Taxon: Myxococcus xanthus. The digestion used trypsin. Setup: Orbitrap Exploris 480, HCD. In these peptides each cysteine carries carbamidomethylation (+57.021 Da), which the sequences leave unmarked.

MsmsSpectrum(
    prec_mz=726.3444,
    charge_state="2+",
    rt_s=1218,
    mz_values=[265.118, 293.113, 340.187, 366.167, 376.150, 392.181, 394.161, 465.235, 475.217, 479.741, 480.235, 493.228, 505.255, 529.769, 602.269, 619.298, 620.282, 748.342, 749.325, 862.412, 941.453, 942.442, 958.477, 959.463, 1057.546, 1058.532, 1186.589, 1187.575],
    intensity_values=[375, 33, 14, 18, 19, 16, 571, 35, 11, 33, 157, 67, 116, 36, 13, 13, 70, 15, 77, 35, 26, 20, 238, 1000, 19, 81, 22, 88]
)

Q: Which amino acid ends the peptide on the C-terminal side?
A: R, arginine.

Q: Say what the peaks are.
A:
ion	m/z
y4	505.255
y5	620.282
y6	749.325
y7	862.412
y8	959.463
y8++	480.235
y9	1058.532
y9++	529.769
y10	1187.575
b2	265.118
b3	394.161
b4	493.228
y8-H2O	941.453
y8-NH3	942.442
b3-H2O	376.150
b4-H2O	475.217
a3	366.167
a4	465.235
internal YE	293.113
internal PIE	340.187
internal YEV	392.181

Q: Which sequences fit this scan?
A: TYEVPIEN[Deamidated]GCIR
Match confidence: 95%
Other possibilities: none

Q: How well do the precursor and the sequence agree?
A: By calculation the m/z is 726.3454, which means an error of -1.4 ppm.

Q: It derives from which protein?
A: Citrate synthase (HNV28_02075, A0A7Y4IEF4), residues 16 to 27 (other genes whose proteins hold it: 1).

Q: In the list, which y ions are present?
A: y4, y5, y6, y7, y8, y9 and y10.

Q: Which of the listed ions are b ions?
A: b2, b3 and b4.